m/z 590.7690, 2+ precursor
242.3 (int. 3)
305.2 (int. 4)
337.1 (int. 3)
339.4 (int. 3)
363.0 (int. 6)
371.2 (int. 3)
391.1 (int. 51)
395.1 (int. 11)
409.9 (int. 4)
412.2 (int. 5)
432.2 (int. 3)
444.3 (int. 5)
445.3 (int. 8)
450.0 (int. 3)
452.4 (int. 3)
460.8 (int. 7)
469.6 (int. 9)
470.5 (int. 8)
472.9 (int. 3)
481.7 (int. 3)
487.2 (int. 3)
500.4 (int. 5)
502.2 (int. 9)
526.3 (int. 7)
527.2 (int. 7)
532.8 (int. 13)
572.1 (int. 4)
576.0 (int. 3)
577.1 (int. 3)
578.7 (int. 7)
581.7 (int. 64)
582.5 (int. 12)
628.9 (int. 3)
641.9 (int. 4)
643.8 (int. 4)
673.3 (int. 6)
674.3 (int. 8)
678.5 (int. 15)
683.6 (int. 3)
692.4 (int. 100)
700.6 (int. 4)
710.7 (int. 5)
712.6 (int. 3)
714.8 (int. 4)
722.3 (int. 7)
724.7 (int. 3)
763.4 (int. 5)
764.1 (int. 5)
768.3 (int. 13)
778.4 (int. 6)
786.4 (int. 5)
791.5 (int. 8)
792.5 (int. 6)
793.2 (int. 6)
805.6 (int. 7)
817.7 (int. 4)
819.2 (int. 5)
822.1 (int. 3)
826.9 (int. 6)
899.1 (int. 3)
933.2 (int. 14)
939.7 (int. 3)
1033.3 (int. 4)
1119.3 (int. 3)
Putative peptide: [Gln->pyro-Glu]-QPS[Phospho]LPSIM[Oxidation]TK (confidence 0.99)
Theoretical neutral mass: 1179.5247 Da
Residues whose order the peaks leave open: Q1-S3, P5-S6, T9-K10
Fragment assignments:
391.1,b4-H3PO4
395.1,y3
581.7,precursor-H2O++
673.3,b6
674.3,y6-H2O
692.4,y6
768.3,b7-H2O
786.4,b7
805.6,y7
933.2,b8

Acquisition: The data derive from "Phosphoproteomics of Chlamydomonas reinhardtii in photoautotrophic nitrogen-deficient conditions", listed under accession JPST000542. The study asks which phosphorylation events depend on the kinase TAR1 in Chlamydomonas reinhardtii under photoautotrophic nitrogen-deficient conditions with air containing 5% CO2. Wild type, the tar1-1 mutant and a third line (C1, probably a complemented line) were sampled at 0, 0.5 and 6 h, with four replicates each, for phosphoproteomics. Conditions of this sample: organism: Chlamydomonas reinhardtii; material: cells; genotype: wild type; medium: photoautotrophic, nitrogen-deficient, air with 5% CO2. Proteins were cut into peptides with trypsin. Acquired on LTQ Orbitrap. Low-resolution MS/MS; allow 0.5 m/z on fragment masses.